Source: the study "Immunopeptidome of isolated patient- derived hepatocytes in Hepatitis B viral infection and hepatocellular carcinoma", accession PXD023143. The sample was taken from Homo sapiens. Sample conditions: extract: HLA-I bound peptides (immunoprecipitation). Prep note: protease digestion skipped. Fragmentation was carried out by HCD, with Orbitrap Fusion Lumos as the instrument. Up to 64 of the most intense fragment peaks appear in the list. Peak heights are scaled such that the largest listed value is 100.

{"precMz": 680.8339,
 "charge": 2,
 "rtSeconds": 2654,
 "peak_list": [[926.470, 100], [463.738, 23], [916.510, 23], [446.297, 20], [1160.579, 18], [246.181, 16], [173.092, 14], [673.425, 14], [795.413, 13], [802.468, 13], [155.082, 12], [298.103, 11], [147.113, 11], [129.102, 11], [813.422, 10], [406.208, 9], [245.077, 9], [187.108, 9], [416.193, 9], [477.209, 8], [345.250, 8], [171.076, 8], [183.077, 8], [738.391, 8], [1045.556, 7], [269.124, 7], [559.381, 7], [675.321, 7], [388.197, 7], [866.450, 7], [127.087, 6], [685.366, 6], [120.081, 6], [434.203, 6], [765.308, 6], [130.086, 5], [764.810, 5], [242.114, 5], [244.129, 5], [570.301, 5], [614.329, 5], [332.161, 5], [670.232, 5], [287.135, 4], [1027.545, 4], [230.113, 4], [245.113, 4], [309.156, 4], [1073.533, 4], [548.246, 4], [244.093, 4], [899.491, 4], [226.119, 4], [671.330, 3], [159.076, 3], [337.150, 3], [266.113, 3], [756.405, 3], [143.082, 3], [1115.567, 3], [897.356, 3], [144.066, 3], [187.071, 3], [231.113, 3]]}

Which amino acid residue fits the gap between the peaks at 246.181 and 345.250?
Delta = 99.069; match: valine (V) (residue mass 99.068).

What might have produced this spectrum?
EADENENITVVK (near certain)

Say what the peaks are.
129.10 y1-18, 130.09 y1-17, 147.11 y1, 173.09 a2, 183.08 b2-18, 246.18 y2, 298.10 b3-18, 345.25 y3, 446.30 y4, 559.38 y5, 670.23 b6-18, 673.43 y6, 802.47 y7, 897.36 b8-18, 899.49 y8-17, 916.51 y8, 1027.55 y9-18, 1045.56 y9, 1160.58 y10